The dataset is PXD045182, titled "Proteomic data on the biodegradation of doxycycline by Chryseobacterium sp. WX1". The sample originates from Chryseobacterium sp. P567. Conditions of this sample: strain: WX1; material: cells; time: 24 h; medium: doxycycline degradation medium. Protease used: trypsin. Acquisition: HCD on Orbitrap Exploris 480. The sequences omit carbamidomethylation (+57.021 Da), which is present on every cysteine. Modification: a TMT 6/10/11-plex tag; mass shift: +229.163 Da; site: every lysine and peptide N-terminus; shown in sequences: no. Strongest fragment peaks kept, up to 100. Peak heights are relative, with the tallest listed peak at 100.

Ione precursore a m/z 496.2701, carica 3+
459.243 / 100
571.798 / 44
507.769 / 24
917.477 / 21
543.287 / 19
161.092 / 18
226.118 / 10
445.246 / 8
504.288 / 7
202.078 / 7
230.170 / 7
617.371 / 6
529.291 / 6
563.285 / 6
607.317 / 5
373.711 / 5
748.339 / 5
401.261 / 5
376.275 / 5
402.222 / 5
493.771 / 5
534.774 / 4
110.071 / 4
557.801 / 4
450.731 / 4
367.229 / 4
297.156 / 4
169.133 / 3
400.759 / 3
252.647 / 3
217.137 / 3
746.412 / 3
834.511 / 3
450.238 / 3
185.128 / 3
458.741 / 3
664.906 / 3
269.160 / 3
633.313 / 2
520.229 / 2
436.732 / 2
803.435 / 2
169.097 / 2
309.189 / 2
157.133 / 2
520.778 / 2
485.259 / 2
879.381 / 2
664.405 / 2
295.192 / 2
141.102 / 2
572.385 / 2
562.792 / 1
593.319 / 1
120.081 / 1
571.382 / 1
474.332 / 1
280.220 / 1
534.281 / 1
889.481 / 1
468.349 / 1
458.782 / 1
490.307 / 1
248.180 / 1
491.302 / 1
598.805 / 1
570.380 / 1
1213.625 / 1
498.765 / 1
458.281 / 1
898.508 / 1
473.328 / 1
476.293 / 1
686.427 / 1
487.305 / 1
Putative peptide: HHIEGNPAGAIAA
Estimated probability: 99%
Other contenders: nothing close
Mods: only the fixed ones
Chemical formula: C62[13C]4H104N19[15N]O19
Calculated mass: 1485.7891 Da
Bonds covered: 11 of 12
Neutral mass: 1485.788 Da
Order taken from the database: none
Annotation:
459.243	b6++
571.798	b9++
507.769	b7++
917.477	b6
543.287	b8++
161.092	y2
226.118	internal-PAG
504.288	b2
230.170	intact tag
617.371	b3
563.285	b9-NH3++
607.317	b10++
373.711	b4++
402.222	b5++
534.774	b8-NH3++
110.071	imm H
450.731	b6-NH3++
367.229	b1
297.156	internal-PAGA
252.647	b2++
746.412	b4
450.238	b6-H2O++
185.128	internal-AI
803.435	b5
169.097	internal-PA
309.189	b3++
157.133	internal-AI-CO
141.102	internal-PA-CO
562.792	b9-H2O++
534.281	b8-H2O++
889.481	a6
598.805	b10-NH3++
1213.625	b10
498.765	b7-H2O++
476.293	a2